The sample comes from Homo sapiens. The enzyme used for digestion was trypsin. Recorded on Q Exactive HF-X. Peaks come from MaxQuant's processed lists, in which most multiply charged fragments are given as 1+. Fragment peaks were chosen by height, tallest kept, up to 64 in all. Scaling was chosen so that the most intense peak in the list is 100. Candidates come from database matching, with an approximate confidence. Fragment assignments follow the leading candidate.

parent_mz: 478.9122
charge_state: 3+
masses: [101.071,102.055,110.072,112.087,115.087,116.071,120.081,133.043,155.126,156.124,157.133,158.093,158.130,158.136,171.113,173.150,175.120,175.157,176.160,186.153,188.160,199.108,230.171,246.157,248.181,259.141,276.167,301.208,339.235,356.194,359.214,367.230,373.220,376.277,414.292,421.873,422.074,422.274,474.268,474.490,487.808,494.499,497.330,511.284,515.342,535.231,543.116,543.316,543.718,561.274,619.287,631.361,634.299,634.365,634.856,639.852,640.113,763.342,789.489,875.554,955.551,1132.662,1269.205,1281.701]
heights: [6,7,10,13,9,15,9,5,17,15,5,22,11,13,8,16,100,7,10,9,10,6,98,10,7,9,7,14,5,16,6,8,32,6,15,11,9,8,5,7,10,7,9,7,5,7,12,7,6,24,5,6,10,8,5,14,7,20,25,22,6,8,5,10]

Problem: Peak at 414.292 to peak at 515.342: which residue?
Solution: The residue mass of threonine (T) is 101.048, which matches the gap of 101.050.

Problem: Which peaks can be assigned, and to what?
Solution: y1 (175.120), y2 (246.157), y4 (535.231), b1 (301.208), b2 (414.292), b3 (515.342), y1-NH3 (158.093), b3-H2O (497.330), imm. Q (101.071), imm. E (102.055), imm. R-NH3 (112.087), imm. C(cam) (133.043), cleaved tag (230.171)

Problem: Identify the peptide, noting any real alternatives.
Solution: (tmt)-AITQEQC(cam)EAR, probability 99%